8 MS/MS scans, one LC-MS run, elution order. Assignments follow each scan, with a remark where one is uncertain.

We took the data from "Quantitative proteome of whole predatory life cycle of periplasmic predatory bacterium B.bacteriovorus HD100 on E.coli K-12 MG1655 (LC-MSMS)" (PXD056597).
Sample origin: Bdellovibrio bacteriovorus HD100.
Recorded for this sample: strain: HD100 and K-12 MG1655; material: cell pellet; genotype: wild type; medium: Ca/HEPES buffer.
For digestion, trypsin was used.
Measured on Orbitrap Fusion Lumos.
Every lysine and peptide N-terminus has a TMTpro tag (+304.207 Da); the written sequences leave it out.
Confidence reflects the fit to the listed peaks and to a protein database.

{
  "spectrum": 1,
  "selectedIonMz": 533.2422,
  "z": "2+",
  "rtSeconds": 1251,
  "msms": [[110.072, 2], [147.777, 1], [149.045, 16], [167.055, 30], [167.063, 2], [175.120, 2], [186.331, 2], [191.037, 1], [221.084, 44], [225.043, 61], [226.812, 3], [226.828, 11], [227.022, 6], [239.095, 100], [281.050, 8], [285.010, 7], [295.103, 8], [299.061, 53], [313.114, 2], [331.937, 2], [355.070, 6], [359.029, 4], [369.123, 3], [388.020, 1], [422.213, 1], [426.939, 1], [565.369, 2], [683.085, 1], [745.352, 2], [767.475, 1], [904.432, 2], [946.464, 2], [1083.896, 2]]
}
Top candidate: no confident match

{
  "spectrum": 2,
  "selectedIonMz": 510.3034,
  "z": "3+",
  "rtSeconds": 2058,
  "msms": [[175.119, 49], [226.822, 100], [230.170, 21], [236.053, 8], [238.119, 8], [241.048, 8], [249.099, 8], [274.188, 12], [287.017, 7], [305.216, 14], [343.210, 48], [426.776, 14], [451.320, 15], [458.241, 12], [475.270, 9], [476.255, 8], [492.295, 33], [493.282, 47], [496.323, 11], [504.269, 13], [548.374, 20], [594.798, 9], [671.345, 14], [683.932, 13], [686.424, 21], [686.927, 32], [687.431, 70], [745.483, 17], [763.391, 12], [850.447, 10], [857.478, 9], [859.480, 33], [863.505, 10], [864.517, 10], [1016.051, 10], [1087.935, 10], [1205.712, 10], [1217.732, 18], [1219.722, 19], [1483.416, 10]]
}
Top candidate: no peptide assigned

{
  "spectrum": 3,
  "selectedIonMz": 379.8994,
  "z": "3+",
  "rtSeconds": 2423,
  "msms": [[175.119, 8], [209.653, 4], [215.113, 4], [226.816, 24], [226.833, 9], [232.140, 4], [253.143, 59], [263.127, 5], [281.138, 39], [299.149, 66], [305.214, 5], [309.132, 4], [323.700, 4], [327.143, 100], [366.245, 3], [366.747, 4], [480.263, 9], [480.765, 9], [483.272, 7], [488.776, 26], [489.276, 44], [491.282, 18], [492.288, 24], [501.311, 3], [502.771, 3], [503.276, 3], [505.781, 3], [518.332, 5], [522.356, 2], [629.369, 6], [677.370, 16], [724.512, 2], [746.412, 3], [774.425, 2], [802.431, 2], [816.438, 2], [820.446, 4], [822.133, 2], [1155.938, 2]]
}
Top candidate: RGQLFGR (prob. 85%)
Explained peaks: y4 = 492.288, y6 = 677.370, y1 = 175.119, b3-NH3 = 629.369, whole tag = 305.214, b2 = 518.332, y2-NH3 = 215.113, y2 = 232.140, b3++ = 323.700, b2-NH3 = 501.311

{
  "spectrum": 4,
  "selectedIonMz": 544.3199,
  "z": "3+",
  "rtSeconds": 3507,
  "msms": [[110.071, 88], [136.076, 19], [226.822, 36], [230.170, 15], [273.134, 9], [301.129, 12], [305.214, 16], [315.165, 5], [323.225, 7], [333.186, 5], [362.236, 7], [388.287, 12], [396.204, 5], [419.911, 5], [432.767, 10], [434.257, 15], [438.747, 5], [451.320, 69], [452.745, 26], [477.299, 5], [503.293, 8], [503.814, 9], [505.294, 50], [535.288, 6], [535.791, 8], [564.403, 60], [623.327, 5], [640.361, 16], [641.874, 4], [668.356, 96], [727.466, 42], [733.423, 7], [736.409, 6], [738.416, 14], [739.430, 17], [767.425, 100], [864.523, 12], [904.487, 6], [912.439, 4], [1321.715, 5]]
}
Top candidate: EAYVHYLK (prob. 99%)
Explained peaks: b4 = 767.425, b3 = 668.356, immonium H = 110.071, y1 = 451.320, y2 = 564.403, b2 = 505.294, y3 = 727.466, b5++ = 452.745, immonium Y = 136.076, a4 = 739.430, a3 = 640.361, whole tag = 305.214, b1 = 434.257, internal HY = 301.129, y4 = 864.523, y4++ = 432.767, internal HY-CO = 273.134, b5 = 904.487, a2 = 477.299

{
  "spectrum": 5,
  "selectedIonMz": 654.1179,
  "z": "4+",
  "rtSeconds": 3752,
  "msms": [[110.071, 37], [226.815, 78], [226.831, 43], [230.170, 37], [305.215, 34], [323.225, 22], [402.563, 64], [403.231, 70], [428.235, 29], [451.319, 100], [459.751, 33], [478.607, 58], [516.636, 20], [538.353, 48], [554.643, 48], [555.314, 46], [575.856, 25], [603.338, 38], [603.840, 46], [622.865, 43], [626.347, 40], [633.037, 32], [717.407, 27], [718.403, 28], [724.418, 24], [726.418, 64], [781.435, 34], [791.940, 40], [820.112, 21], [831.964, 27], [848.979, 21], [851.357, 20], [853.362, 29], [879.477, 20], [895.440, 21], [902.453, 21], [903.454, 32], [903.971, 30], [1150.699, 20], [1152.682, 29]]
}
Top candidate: QDKGLVSDMIHGGTKD (prob. 90%)
Explained peaks: b8++ = 726.418, b9++ = 791.940, immonium H = 110.071, y5 = 781.435, whole tag = 305.215, y6++ = 459.751, b8-H2O++ = 717.407, b5++ = 575.856, y4 = 724.418, b5 = 1150.699

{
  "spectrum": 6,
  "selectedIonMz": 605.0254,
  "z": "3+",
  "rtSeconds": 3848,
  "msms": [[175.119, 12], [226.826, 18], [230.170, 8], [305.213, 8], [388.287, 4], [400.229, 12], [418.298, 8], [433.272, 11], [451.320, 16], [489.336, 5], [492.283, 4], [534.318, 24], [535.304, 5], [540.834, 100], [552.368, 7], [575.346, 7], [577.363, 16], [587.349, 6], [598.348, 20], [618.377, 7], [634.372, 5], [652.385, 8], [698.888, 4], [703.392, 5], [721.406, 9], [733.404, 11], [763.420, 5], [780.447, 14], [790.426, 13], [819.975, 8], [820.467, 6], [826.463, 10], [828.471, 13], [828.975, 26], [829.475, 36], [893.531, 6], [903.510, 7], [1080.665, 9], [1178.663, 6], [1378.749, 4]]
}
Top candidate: none found

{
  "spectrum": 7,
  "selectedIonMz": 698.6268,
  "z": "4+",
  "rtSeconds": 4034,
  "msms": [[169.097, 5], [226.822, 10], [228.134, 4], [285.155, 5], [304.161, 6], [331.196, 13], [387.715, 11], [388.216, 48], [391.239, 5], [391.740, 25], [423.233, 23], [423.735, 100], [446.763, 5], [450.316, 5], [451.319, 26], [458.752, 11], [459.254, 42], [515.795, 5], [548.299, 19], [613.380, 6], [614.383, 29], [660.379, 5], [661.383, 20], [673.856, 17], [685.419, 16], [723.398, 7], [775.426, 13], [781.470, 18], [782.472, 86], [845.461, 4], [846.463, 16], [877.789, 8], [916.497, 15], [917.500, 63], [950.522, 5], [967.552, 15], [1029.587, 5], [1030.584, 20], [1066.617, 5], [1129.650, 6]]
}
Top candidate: KASSFNSDFRDLTPIAEER (prob. 50%)
Explained peaks: y11++ = 673.856, b8++ = 723.398, y2 = 304.161

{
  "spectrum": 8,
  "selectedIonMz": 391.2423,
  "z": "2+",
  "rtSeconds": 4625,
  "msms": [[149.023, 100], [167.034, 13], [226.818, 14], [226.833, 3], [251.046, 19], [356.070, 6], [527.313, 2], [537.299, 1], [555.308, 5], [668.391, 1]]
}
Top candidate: unknown